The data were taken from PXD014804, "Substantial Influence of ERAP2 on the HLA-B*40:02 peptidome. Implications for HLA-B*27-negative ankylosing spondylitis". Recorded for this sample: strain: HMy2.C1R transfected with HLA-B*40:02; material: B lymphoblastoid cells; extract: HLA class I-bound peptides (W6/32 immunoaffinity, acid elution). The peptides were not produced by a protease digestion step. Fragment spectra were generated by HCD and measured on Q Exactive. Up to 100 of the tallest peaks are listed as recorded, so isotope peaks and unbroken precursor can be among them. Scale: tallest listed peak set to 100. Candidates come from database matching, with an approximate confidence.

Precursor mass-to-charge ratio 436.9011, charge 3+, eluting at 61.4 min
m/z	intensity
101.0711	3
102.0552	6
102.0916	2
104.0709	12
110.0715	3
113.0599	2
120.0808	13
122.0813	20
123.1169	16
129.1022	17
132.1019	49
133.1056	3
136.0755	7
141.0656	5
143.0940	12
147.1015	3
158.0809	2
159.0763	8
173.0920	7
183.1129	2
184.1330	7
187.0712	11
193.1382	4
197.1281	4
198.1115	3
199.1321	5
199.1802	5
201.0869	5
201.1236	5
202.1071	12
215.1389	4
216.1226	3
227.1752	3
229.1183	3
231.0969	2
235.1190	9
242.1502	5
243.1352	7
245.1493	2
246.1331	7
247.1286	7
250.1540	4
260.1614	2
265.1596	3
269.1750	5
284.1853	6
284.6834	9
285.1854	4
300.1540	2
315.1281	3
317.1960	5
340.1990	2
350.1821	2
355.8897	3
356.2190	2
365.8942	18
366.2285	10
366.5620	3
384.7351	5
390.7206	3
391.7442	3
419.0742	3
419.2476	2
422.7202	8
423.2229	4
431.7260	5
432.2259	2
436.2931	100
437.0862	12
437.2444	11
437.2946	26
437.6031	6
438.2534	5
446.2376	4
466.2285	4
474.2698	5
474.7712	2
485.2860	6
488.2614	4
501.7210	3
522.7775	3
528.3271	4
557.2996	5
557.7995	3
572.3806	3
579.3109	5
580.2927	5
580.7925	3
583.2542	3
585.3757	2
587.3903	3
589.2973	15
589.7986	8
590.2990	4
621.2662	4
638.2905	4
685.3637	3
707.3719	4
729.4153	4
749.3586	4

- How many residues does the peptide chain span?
  Its length is 11 residues.

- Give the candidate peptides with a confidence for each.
  REM[Oxidation]TSKLLSDL - confident

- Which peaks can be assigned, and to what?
  102.0552: E immonium, 132.1019: y(1), 133.1056: y(1) isotope, 229.1183: y(2)-H2O, 247.1286: y(2), 422.7202: b(7)-H2O++, 423.2229: b(7)-H2O++ isotope, 431.7260: b(7)++, 432.2259: b(7)++ isotope, 522.7775: b(9)-H2O++, 580.2927: b(10)-H2O++, 580.7925: b(10)-H2O++ isotope, 589.2973: b(10)++, 589.7986: b(10)++ isotope, 590.2990: b(10)++ 2nd isotope, 621.2662: b(5), 685.3637: b(6)-CH4SO, 749.3586: b(6)

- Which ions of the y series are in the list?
  y1 and y2.

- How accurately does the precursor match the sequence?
  The calculated m/z comes out at 436.8991, for an error of +4.6 ppm.

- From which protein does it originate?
  Programmed cell death protein 4 (PDCD4, Q53EL6), residues 216 to 226.

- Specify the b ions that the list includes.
  b5, b6, b7 and b10.